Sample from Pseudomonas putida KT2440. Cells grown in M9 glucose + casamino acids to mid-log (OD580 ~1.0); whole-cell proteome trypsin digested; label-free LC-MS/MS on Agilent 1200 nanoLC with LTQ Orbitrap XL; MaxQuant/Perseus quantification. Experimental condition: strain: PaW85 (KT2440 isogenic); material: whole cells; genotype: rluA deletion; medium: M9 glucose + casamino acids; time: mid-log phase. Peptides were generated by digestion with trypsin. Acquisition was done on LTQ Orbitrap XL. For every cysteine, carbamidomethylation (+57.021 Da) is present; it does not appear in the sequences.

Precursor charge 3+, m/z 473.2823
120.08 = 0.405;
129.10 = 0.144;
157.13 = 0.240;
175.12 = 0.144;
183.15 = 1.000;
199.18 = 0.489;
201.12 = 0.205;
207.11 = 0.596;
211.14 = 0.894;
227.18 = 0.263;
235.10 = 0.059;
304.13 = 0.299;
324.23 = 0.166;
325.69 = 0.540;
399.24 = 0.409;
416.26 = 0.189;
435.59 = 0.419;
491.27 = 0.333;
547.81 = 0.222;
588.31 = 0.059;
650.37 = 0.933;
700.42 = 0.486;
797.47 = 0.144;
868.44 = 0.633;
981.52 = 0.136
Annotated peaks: 175.12 [y1+]; 183.15 [a2+]; 199.18 [int LL-CO]; 201.12 [int IS]; 211.14 [b2+]; 227.18 [int LL]; 324.23 [b3+]; 325.69 [y6++]; 416.26 [y4+]; 435.59 [y12+++]; 491.27 [y9++]; 547.81 [y10++]; 650.37 [y6+]; 868.44 [y8+]; 981.52 [y9+]
Best candidate: LPLLISMPHAGLR
Match confidence: high, 99%
PTMs: none
Matched intensity: 70%
Bond coverage: 8 of 12
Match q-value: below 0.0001
Observed mass: 1416.825 Da
Residues whose order the peaks leave open: S6-M7, P8-H9, A10-L12